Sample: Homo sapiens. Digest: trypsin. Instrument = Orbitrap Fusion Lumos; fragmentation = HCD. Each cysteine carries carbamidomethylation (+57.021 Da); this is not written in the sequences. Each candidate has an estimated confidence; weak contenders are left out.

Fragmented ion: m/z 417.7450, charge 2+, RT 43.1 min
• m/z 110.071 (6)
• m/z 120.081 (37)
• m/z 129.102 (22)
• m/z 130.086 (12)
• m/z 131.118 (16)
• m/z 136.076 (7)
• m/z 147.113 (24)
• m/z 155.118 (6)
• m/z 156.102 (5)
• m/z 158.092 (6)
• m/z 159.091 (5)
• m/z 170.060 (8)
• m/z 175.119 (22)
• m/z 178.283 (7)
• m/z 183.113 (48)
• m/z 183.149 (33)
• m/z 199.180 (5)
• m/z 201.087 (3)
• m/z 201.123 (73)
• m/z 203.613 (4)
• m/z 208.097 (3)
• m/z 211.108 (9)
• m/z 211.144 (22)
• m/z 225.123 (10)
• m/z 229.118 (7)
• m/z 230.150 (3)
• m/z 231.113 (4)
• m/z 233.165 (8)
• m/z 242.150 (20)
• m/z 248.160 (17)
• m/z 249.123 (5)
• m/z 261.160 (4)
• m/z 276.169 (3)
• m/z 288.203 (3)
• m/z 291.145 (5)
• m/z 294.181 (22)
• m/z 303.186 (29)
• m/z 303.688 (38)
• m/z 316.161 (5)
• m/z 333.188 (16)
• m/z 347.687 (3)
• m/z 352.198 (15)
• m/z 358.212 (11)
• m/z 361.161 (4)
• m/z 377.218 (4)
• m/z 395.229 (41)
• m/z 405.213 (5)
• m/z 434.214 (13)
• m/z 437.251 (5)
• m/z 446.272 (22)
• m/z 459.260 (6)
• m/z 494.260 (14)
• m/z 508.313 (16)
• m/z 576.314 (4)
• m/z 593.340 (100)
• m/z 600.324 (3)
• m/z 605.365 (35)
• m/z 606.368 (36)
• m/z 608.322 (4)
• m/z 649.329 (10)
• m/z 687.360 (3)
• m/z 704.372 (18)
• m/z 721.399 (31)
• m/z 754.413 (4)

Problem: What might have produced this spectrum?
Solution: IQFLGTR [near certain]

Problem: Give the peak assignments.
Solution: y5 = 593.340 | imm F = 120.081 | y6 = 721.399 | y1 = 175.119 | y4 = 446.272 | b2 = 242.150 | y6-NH3 = 704.372 | y3 = 333.188 | y6-H2O^2+ = 352.198 | b2-NH3 = 225.123 | y1-NH3 = 158.092 | y3-NH3 = 316.161 | y5-NH3 = 576.314 | y2 = 276.169

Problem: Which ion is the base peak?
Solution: The ion at m/z 593.340 is y5, corresponding to the last 5 residues (FLGTR), charge 1+.

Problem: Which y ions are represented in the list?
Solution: y1, y2, y3, y4, y5 and y6.

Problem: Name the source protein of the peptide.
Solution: Oncostatin-M-specific receptor subunit beta (OSMR, Q99650), residues 818 to 824; the same sequence is also encoded elsewhere (other genes: 1).

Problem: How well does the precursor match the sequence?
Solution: With a calculated m/z of 417.7452, the error comes to -0.6 ppm.